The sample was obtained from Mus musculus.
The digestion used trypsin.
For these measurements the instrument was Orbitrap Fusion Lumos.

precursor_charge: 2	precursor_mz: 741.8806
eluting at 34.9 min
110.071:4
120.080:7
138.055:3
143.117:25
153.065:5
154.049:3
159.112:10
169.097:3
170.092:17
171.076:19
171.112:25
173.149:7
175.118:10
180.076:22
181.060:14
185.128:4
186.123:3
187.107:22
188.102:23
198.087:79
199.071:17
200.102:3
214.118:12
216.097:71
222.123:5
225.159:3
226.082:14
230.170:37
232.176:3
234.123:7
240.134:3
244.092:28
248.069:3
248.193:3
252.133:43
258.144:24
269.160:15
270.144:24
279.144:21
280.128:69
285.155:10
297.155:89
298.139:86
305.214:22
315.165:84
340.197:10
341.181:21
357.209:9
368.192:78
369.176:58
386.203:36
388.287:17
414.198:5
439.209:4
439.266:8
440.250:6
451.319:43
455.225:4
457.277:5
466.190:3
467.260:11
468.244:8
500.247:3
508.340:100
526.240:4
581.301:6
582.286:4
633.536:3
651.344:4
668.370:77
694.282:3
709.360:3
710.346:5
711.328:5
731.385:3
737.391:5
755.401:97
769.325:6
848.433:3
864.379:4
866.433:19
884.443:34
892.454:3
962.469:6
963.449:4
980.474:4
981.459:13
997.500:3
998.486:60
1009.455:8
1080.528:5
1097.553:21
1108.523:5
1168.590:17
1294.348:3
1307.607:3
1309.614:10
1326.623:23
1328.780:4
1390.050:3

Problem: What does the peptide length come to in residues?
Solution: It has 11 residues.

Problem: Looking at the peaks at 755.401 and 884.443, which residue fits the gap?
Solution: The distance between the peaks is 129.042, which fits the residue mass of glutamate (E), 129.043.

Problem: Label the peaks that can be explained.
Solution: y1 451.319 | y2 508.340 | y3 668.370 | y4 755.401 | y5 884.443 | y6 998.486 | y7 1097.553 | y8 1168.590 | b2 216.097 | b3 315.165 | b4 386.203 | y3-NH3 651.344 | y4-H2O 737.391 | y5-H2O 866.433 | y6-H2O 980.474 | y6-NH3 981.459 | y7-NH3 1080.528 | b2-H2O 198.087 | b2-NH3 199.071 | b3-H2O 297.155 | b3-NH3 298.139 | b4-H2O 368.192 | b4-NH3 369.176 | b5-H2O 467.260 | b5-NH3 468.244 | b6-H2O 581.301 | b6-NH3 582.286 | b7-H2O 710.346 | b7-NH3 711.328 | a2 188.102 | VA-CO internal 143.117 | SV-CO internal 159.112 | SV-H2O internal 169.097 | VA internal 171.112 | VN-CO internal 186.123 | SV internal 187.107 | VN internal 214.118 | NE-H2O internal 226.082 | SVA-H2O internal 240.134 | NE internal 244.092 | SC(+57.02) internal 248.069 | SVA internal 258.144 | AVN internal 285.155 | AVNE internal 414.198 | cleaved tag 305.214

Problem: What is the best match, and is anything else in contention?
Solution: QSVAVNESC(+57.02)GK(+304.21) 0.99

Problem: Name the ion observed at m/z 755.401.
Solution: m/z 755.401 = y4; the last 4 residues (SCGK), charge 1+.

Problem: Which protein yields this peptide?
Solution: Zyxin (Zyx, Q62523), residues 368 to 378.

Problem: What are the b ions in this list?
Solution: b2, b3 and b4.